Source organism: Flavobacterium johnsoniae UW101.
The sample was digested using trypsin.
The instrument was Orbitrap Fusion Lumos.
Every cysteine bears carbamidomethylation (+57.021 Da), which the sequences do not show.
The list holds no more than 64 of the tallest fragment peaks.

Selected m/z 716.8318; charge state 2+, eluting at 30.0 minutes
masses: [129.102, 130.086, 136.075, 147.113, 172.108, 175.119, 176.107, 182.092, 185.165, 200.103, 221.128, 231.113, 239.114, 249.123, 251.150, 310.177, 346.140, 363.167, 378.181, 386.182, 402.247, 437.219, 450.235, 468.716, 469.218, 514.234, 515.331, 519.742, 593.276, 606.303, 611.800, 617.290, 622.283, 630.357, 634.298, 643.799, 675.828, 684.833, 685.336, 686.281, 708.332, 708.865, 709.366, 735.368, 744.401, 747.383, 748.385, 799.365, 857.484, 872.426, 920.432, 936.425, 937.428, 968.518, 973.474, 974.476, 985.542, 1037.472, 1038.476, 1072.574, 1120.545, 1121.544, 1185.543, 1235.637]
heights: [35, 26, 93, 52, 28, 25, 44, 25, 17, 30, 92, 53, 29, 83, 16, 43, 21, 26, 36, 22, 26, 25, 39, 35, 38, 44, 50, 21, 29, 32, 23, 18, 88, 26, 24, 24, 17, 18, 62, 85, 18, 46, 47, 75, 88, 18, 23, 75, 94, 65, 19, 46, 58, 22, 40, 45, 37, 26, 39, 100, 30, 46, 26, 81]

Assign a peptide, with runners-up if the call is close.
FTFTHLGDGM(+15.99)YK (prob. 99%)

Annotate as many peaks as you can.
136.075 (immonium Y), 221.128 (a2), 622.283 (y6-64), 686.281 (y6), 249.123 (b2), 799.365 (y7), 735.368 (y7-64), 872.426 (y8-64), 231.113 (b2-18), 147.113 (y1), 936.425 (y8), 974.476 (y9-64 iso1), 514.234 (y4), 310.177 (y2), 973.474 (y9-64), 450.235 (y4-64), 469.218 (y8(2+) iso1), 378.181 (b3-18), 468.716 (y8(2+)), 129.102 (y1-18), 606.303 (a5), 1120.545 (y10-64), 1037.472 (y9), 130.086 (y1-17), 634.298 (b5), 386.182 (int. FTH), 747.383 (b6), 684.833 (precursor-64(2+))

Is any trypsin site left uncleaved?
None present.

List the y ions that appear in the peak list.
y1, y2, y4, y6, y7, y8 and y9.

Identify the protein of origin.
Predicted carbohydrate binding protein (Fjoh_4174, A5FC88), residues 634 to 645; the same sequence is also encoded elsewhere (other genes: 1).